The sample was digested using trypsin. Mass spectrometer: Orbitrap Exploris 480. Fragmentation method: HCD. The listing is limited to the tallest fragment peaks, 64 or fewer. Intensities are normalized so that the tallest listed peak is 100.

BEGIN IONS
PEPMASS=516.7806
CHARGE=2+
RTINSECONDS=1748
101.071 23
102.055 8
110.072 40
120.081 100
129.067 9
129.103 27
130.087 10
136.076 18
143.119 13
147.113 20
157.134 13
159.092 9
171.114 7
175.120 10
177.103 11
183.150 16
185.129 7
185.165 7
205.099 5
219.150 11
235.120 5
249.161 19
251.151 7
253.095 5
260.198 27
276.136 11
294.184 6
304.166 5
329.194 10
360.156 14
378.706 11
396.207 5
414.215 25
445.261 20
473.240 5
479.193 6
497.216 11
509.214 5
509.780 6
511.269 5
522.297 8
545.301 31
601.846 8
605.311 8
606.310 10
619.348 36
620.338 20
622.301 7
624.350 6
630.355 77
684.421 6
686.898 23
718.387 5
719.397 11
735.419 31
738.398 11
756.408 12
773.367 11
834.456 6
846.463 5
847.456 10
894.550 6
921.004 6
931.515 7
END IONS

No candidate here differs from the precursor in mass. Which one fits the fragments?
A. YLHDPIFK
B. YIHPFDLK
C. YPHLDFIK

Best fit: B
b and y ions matched to peaks: 6 for A, 9 for B and 5 for C.

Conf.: confident
Fragment ions:
ion	m/z
y1 +K	147.113
y2 +L	260.198
y4 +FD	522.297
y5 +P	619.348
y6 +H	756.408
y6^2	378.706
b3 +YIH	414.215
b4 +P	511.269
b6 +FD	773.367
y1-H2O	129.103
y1-NH3	130.087
y6-H2O	738.398
b3-H2O	396.207
a2	249.161
internal PFD	360.156
internal PFDL	473.240
internal HPFD	497.216
imm H	110.072
imm F	120.081
imm Y	136.076